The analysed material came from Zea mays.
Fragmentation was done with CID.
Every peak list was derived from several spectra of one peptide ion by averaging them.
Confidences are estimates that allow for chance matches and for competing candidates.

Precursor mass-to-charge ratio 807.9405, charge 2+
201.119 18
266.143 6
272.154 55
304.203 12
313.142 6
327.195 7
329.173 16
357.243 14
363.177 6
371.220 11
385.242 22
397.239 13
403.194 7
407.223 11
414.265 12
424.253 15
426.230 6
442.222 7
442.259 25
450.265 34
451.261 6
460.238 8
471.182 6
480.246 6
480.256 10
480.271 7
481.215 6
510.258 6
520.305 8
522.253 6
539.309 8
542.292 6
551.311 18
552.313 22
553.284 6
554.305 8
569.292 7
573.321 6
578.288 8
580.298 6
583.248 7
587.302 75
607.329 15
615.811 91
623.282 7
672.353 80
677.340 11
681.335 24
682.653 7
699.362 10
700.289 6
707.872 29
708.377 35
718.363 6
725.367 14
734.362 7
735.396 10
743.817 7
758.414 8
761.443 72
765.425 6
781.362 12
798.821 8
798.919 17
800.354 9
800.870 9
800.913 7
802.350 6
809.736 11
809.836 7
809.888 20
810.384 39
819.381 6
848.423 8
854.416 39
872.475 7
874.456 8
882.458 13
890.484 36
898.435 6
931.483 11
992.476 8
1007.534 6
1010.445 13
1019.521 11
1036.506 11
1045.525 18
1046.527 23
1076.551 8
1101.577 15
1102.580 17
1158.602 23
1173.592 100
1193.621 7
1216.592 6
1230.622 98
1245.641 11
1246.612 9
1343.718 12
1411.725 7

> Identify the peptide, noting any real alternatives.
  SLALGPGEEPITFVGK, probability 99%

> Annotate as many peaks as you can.
201.119 -> b2; 272.154 -> b3; 357.243 -> a4; 385.242 -> b4; 414.265 -> a5; 424.253 -> b5-H2O; 442.259 -> b5; 450.265 -> y4; 451.261 -> y4 13C; 510.258 -> y9 2+; 539.309 -> b6; 551.311 -> y5; 578.288 -> y11-H2O 2+; 587.302 -> y11 2+; 615.811 -> y12 2+; 672.353 -> y13 2+; 699.362 -> y14-NH3 2+; 707.872 -> y14 2+; 708.377 -> y14 2+ 13C; 725.367 -> b8; 761.443 -> y7; 798.919 -> p-H2O 2+; 854.416 -> b9; 872.475 -> y8-H2O; 890.484 -> y8; 1019.521 -> y9; 1046.527 -> b11-H2O; 1076.551 -> y10; 1173.592 -> y11; 1230.622 -> y12; 1343.718 -> y13; 1411.725 -> b14